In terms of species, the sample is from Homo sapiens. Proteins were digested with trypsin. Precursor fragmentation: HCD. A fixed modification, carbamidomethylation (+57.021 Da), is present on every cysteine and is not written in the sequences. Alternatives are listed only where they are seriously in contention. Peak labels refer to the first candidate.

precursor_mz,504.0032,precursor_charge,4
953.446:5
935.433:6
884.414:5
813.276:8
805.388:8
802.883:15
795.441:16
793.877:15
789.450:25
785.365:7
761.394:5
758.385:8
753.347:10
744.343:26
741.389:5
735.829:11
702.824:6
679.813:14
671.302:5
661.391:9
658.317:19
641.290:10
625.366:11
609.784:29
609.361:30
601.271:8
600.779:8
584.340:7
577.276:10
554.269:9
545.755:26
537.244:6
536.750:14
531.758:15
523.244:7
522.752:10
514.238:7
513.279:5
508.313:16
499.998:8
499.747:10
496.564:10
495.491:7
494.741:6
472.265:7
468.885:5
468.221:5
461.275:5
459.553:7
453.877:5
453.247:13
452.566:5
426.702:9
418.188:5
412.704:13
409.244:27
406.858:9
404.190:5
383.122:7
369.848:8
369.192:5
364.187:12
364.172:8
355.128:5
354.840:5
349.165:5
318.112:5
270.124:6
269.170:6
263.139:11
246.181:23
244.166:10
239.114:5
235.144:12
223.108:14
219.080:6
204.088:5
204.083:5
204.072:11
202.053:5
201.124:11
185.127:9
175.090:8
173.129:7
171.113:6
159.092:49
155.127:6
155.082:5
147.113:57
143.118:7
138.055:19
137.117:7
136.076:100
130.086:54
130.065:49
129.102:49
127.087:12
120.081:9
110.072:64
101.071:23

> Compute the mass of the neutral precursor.
2011.984 Da. Working: subtract the proton mass 1.00728 from the m/z, then multiply by 4.

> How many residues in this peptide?
It contains 16 residues.

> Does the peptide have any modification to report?
The answer is no.

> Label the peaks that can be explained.
147.113,y1
246.181,y2
409.244,y3
508.313,y4
609.361,y5
795.441,y6
452.566,y11³⁺
658.317,b5
426.702,b7²⁺
953.446,b8
545.755,b9²⁺
364.172,b9³⁺
609.784,b10²⁺
406.858,b10³⁺
702.824,b11²⁺
468.885,b11³⁺
753.347,b12²⁺
802.883,b13²⁺
884.414,b14²⁺
129.102,y1-H2O
130.086,y1-NH3
453.247,y7-H2O²⁺
641.290,b5-NH3
349.165,b6-H2O²⁺
418.188,b7-NH3²⁺
935.433,b8-H2O
468.221,b8-H2O²⁺
536.750,b9-H2O²⁺
537.244,b9-NH3²⁺
600.779,b10-H2O²⁺
601.271,b10-NH3²⁺
744.343,b12-H2O²⁺
793.877,b13-H2O²⁺
499.747,p-NH3⁴⁺
173.129,int. TV-CO
201.124,int. TV
235.144,int. VY-CO
239.114,int. HT
263.139,int. VY
364.187,int. TVY
101.071,Imm-Q
110.072,Imm-H
136.076,Imm-Y
159.092,Imm-W
499.998,p-NH3⁴⁺+i

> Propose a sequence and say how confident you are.
KREEDGHTHQWTVYVK [0.99]

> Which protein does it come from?
YEATS domain-containing protein 4 (YEATS4, O95619), residues 37 to 52.

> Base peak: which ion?
The ion Imm-Y gives the peak at m/z 136.076; it corresponds to the immonium ion of tyrosine.